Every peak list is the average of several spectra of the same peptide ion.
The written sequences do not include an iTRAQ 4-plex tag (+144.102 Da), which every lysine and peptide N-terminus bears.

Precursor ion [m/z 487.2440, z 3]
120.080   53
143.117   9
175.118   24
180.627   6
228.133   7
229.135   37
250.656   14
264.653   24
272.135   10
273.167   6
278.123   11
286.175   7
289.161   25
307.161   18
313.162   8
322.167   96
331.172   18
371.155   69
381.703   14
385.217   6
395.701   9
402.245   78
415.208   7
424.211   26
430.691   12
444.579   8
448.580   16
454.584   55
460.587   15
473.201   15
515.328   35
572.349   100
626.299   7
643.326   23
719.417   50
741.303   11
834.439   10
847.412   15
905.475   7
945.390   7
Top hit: RSS[+79.9663]ADFGLLNR
Confidence: 0.70
Lower-ranked matches: RS[+79.9663]SADFGLLNR (0.25)
Labelled peaks for the leading candidate: immonium F = 120.080 | y1 = 175.118 | int LN = 228.133 | b3-H3PO4^2+ = 229.135 | b4-H3PO4^2+ = 264.653 | y2-NH3 = 272.135 | b3^2+ = 278.123 | y2 = 289.161 | b5-H3PO4^2+ = 322.167 | b5^2+ = 371.155 | y3-NH3 = 385.217 | b6-H3PO4^2+ = 395.701 | y3 = 402.245 | b7-H3PO4^2+ = 424.211 | parent-H3PO4^3+ = 454.584 | b7^2+ = 473.201 | y4 = 515.328 | y5 = 572.349 | y6 = 719.417 | b5 = 741.303 | y7 = 834.439 | b7-H3PO4 = 847.412 | y8 = 905.475 | b7 = 945.390

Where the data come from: The sample was obtained from Mus musculus. For these spectra the fragmentation method was HCD.